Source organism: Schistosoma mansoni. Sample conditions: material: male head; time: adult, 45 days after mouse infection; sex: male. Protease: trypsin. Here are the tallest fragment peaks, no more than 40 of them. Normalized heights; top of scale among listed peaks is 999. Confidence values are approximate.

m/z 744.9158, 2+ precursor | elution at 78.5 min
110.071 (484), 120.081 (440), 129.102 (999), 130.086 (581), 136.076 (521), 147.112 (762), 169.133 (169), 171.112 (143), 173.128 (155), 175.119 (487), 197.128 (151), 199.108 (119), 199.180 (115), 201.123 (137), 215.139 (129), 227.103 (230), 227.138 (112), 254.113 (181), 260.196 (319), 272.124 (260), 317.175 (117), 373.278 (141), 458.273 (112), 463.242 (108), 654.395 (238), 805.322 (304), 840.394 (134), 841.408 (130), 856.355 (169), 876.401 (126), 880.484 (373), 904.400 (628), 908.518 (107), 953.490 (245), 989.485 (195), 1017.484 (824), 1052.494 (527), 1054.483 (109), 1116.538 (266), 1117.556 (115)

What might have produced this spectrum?
KM(ox)NHYDVLVLIK
Posterior probability: 99%
Lower-ranked matches: nothing close

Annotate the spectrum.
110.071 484 Imm-H
120.081 440 ?
129.102 999 y1-H2O
130.086 581 y1-NH3
136.076 521 Imm-Y
147.112 762 y1
169.133 169 ?
171.112 143 ?
173.128 155 ?
175.119 487 ?
197.128 151 ?
199.108 119 ?
199.180 115 ?
201.123 137 ?
215.139 129 ?
227.103 230 ?
227.138 112 ?
254.113 181 ?
260.196 319 y2
272.124 260 ?
317.175 117 ?
373.278 141 y3
458.273 112 ?
463.242 108 b4-CH4SO
654.395 238 ?
805.322 304 b6
840.394 134 b7-CH4SO
841.408 130 ?
856.355 169 ?
876.401 126 a7
880.484 373 ?
904.400 628 b7
908.518 107 ?
953.490 245 ?
989.485 195 a8
1017.484 824 b8
1052.494 527 ?
1054.483 109 ?
1116.538 266 b9
1117.556 115 ?

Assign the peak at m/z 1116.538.
m/z 1116.538 is identified as b9, representing the first 9 residues (KMNHYDVLV), charge 1+.

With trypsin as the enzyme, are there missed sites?
Uncut after K1; total 1.

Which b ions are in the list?
b6, b7, b8 and b9.

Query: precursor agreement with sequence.
The m/z should be 744.9158 in theory, so the error is 0.0 ppm.